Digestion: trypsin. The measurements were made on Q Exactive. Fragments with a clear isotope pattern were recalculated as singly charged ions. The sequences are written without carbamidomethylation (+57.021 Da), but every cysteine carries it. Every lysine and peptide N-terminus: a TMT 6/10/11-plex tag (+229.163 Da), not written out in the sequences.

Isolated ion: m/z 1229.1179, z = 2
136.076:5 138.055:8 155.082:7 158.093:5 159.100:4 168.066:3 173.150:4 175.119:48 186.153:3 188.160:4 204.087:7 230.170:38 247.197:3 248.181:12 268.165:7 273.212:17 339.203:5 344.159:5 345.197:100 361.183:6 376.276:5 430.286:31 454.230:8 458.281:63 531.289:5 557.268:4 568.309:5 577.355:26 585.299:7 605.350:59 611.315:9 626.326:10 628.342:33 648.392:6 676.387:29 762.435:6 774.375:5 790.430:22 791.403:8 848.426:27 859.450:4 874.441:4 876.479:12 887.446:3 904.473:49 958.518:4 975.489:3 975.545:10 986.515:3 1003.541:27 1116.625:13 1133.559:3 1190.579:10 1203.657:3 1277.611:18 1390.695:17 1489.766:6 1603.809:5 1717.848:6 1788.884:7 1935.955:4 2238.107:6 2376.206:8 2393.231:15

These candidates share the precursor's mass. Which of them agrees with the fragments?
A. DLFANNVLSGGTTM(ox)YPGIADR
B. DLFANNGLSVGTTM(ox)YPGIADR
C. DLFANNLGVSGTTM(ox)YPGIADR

Candidate A. The number of matched b and y ions is 14 for A, 11 for B and 11 for C.

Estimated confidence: 99%
Peak assignments: y1+ at 175.12; y3+ at 361.18; y5+ at 531.29; y6+ at 628.34; y7+ at 791.40; b1+ at 345.20; b2+ at 458.28; b3+ at 605.35; b4+ at 676.39; b5+ at 790.43; b6+ at 904.47; b7+ at 1003.54; b8+ at 1116.63; b9+ at 1203.66; y1-NH3+ at 158.09; y3-NH3+ at 344.16; y6-NH3+ at 611.32; y7-NH3+ at 774.38; y8-CH4SO+ at 874.44; y9-CH4SO+ at 975.49; y11-CH4SO+ at 1133.56; y12-CH4SO+ at 1190.58; y13-CH4SO+ at 1277.61; y14-CH4SO+ at 1390.70; y15-CH4SO+ at 1489.77; y16-CH4SO+ at 1603.81; y17-CH4SO+ at 1717.85; y18-CH4SO+ at 1788.88; y19-CH4SO+ at 1935.96; b6-NH3+ at 887.45; b7-NH3+ at 986.52; a2+ at 430.29; a3+ at 577.36; a4+ at 648.39; a5+ at 762.44; a6+ at 876.48; a7+ at 975.55; int(PG) at 155.08; int(PGI) at 268.17; int(PGIA) at 339.20; int(PGIAD) at 454.23; immonium Y at 136.08; whole tag at 230.17